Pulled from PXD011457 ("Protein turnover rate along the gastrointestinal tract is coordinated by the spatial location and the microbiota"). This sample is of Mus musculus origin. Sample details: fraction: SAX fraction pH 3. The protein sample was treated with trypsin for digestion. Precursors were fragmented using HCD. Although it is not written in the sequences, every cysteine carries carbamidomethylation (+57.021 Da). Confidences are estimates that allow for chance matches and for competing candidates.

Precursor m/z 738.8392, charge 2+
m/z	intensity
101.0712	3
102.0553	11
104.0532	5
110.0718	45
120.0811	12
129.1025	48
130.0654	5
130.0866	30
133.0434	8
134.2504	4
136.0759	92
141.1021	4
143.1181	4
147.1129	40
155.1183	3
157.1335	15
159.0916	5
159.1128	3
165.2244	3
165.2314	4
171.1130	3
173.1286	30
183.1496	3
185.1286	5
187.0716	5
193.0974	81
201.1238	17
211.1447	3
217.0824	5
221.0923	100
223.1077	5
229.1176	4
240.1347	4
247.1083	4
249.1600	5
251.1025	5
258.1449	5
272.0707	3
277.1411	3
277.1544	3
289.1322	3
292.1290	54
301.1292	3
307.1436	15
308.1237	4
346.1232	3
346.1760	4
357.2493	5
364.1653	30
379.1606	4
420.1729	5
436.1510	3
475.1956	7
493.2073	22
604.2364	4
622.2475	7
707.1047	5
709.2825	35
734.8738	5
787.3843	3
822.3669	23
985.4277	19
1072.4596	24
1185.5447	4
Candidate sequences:
- GYALSYLSEEGCK, probability 99%
Error: +2.4 ppm; Backbone bonds with an ion: 11 of 12; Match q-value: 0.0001; Protein match: SH2 domain-containing protein 4A (Sh2d4a, Q9D7V1); Protein positions: 347-359; Species: Mus musculus; Order not shown by the fragments: G1-Y2
Labelled peaks:
101.0712	3	?
102.0553	11	imm. E
104.0532	5	?
110.0718	45	?
120.0811	12	?
129.1025	48	y1-H2O
130.0654	5	?
130.0866	30	y1-NH3
133.0434	8	imm. C(cam)
134.2504	4	?
136.0759	92	imm. Y
141.1021	4	?
143.1181	4	?
147.1129	40	y1
155.1183	3	?
157.1335	15	internal-AL-CO
159.0916	5	?
159.1128	3	?
165.2244	3	?
165.2314	4	?
171.1130	3	?
173.1286	30	internal-LS-CO
183.1496	3	?
185.1286	5	internal-AL
187.0716	5	internal-EG
193.0974	81	a2
201.1238	17	internal-LS
211.1447	3	?
217.0824	5	internal-SE
221.0923	100	b2
223.1077	5	internal-SY-CO
229.1176	4	?
240.1347	4	?
247.1083	4	?
249.1600	5	internal-YL-CO
251.1025	5	internal-SY
258.1449	5	?
272.0707	3	?
277.1411	3	?
277.1544	3	internal-YL
289.1322	3	y2-H2O
292.1290	54	b3
301.1292	3	?
307.1436	15	y2
308.1237	4	?
346.1232	3	internal-SEE
346.1760	4	?
357.2493	5	?
364.1653	30	y3
379.1606	4	?
420.1729	5	?
436.1510	3	?
475.1956	7	y4-H2O
493.2073	22	y4
604.2364	4	y5-H2O
622.2475	7	y5
707.1047	5	?
709.2825	35	y6
734.8738	5	?
787.3843	3	?
822.3669	23	y7
985.4277	19	y8
1072.4596	24	y9
1185.5447	4	y10